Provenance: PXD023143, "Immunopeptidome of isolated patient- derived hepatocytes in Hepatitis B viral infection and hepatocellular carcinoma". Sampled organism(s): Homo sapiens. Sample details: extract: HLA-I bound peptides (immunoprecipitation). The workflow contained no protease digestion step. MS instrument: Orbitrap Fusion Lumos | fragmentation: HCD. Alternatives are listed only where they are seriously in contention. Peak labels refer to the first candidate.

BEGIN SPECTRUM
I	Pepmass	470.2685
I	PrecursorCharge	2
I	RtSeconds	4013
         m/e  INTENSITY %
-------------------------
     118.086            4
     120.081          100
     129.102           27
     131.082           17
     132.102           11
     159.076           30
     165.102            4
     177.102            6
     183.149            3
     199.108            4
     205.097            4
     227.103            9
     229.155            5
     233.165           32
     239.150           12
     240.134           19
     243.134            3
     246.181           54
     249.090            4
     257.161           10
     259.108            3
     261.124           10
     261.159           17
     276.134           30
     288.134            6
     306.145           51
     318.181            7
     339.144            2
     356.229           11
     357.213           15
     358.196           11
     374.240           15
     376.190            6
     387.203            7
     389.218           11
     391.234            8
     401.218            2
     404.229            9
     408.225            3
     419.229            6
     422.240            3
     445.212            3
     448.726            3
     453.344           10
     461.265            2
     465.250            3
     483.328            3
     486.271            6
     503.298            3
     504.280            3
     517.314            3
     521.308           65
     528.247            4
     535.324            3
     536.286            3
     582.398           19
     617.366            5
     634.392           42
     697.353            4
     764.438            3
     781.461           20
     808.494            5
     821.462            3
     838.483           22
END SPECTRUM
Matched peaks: {"y1+ +V": 118.086, "y2+ +K": 246.181, "y3+ +Q": 374.240, "y4+ +F": 521.308, "y4++": 261.159, "y5+ +I": 634.392, "y6+ +F": 781.461, "y6++": 391.234, "y7+ +G": 838.483, "b2+ +TG": 159.076, "b3+ +F": 306.145, "b4+ +I": 419.229, "y2-NH3+": 229.155, "y3-H2O+": 356.229, "y3-NH3+": 357.213, "y4-H2O+": 503.298, "y4-NH3+": 504.280, "y5-NH3+": 617.366, "y6-NH3+": 764.438, "y7-NH3+": 821.462, "b3-H2O+": 288.134, "b4-H2O+": 401.218, "a2+": 131.082, "precursor-H2O++": 461.265, "internal GF-CO": 177.102, "internal GF": 205.097, "internal QK": 257.161, "internal FQ": 276.134, "internal GFI": 318.181, "internal IFQ": 389.218, "internal FQK": 404.229, "internal FIF": 408.225, "internal GFIF": 465.250, "internal IFQK": 517.314, "internal FIFQ": 536.286, "imm F": 120.081}
Peptide call: TGFIFQKV (99%)
Elemental formula: C46H70N10O11
Calculated monoisotopic mass: 938.5226 Da
Precursor error: -0.1 ppm
Share of listed intensity explained: 72%
Taxon: Homo sapiens
Stretches of unproven order: none